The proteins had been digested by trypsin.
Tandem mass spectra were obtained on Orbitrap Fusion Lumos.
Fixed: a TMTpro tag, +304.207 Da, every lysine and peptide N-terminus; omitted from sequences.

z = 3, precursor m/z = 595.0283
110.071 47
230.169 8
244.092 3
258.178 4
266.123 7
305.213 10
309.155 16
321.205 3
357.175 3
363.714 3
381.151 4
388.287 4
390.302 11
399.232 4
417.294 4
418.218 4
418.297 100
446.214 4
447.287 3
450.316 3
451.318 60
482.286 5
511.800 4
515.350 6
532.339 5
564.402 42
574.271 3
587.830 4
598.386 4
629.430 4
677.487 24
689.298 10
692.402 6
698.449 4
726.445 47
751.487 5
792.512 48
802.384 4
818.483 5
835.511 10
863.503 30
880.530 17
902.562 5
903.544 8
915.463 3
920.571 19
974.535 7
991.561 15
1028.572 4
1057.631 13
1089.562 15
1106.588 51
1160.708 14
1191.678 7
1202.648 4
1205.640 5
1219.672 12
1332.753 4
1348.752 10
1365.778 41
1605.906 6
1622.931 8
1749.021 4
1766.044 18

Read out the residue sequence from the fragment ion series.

For the precursor at m/z 595.0283 in charge state 3+, the neutral mass is 1782.063 Da.

Starting from water plus a proton (19.018), the y series reads from the C-terminus:
y1 451.318: +432.300 = K(+304.21)
y2 564.402: +113.084 = L/I
y3 677.487: +113.085 = L/I
y4 792.512: +115.025 = D
y5 920.571: +128.059 = Q
y6 1057.631: +137.060 = H
y(n) 1365.778: +308.147 = residues not identified by this step
The last y ion falls 417.29 short of MH+, which corresponds to L/I with the terminal +304.21

b series, read from the N-terminus, starting from a proton (1.007):
b1 418.297: +417.290 = L/I with the terminal +304.21
b2 515.350: +97.053 = P
b4 726.445: +211.095 = a mass that would fit N + P
b5 863.503: +137.058 = H
b6 991.561: +128.058 = Q
b7 1106.588: +115.027 = D
b8 1219.672: +113.084 = L/I
b9 1332.753: +113.081 = L/I
The whole peptide (MH+ - H2O) lies 432.31 above the last b ion, matching K(+304.21)

So far the sequence reads LP[211.095]HQDLLK, with masses in place of the unread parts. Leu and Ile weigh the same, so both are written L.

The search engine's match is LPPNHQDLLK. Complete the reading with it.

211.095: PN, 211.096 by calculation
Total: 1782.065 Da calculated, 1782.063 Da from the precursor.

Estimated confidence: 0.99
Explained peaks: 451.318 (y1+), 564.402 (y2+), 677.487 (y3+), 792.512 (y4+), 920.571 (y5+), 1057.631 (y6+), 1365.778 (y9+), 418.297 (b1+), 515.350 (b2+), 726.445 (b4+), 863.503 (b5+), 991.561 (b6+), 1106.588 (b7+), 1219.672 (b8+), 1332.753 (b9+), 902.562 (y5-H2O+), 903.544 (y5-NH3+), 1348.752 (y9-NH3+), 974.535 (b6-NH3+), 1089.562 (b7-NH3+), 1202.648 (b8-NH3+), 390.302 (a1+), 698.449 (a4+), 835.511 (a5+), 1191.678 (a8+), 244.092 (int. QD), 266.123 (int. HQ), 309.155 (int. PPN), 357.175 (int. QDL), 381.151 (int. HQD), 446.214 (int. PPNH), 574.271 (int. PPNHQ), 689.298 (int. PPNHQD), 110.071 (imm. H), 305.213 (whole tag)